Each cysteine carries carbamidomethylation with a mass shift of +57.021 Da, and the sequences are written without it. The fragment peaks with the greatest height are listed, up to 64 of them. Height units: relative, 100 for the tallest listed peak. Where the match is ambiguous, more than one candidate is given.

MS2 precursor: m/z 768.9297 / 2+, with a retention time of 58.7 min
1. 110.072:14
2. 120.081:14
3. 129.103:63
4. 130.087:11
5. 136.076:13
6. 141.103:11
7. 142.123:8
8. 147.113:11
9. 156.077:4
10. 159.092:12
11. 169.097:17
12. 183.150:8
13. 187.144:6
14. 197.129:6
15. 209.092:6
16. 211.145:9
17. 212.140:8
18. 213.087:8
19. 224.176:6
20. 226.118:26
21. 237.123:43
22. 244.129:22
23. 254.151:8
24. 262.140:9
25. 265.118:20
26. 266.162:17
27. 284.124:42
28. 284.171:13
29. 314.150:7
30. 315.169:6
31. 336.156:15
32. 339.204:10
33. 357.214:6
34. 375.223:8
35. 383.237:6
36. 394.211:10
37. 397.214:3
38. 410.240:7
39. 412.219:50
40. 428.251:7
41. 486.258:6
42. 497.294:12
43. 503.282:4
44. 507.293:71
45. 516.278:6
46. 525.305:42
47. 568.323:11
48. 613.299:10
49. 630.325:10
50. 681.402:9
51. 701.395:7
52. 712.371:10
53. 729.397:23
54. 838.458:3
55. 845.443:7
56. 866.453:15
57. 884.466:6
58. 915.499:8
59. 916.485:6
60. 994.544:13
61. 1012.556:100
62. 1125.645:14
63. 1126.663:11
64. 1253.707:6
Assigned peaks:
- 147.113: y1
- 284.171: y2
- 383.237: y3
- 568.323: y5
- 681.402: y6
- 915.499: y8
- 1012.556: y9
- 1125.645: y10
- 169.097: b2
- 284.124: b3
- 412.219: b4
- 525.305: b5
- 1253.707: b12
- 129.103: y1-H2O
- 130.087: y1-NH3
- 266.162: y2-H2O
- 994.544: y9-H2O
- 394.211: b4-H2O
- 507.293: b5-H2O
- 838.458: b8-H2O
- 141.103: a2
- 183.150: internal LP-CO
- 211.145: internal LP
- 244.129: internal DK
- 315.169: internal ADK
- 357.214: internal DKL
- 428.251: internal ADKL
- 516.278: internal PSFLA
- 630.325: internal PSFLAN
- 110.072: imm. H
- 120.081: imm. F
Leading candidate: PADKLPSFLANVHK 99%
Modifications: none
Elemental formula: C71H113N19O19
Monoisotopic mass: 1535.8460 Da
Cleavages seen: 10 of 13
Protein: N-acetylgalactosamine kinase (GALK2, Q01415)
Residues: 413-426
Species: Homo sapiens
Residues the ladder does not order: P1-A2, S7-F8, A10-N11

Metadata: The sample is from Homo sapiens. Fragmentation = HCD.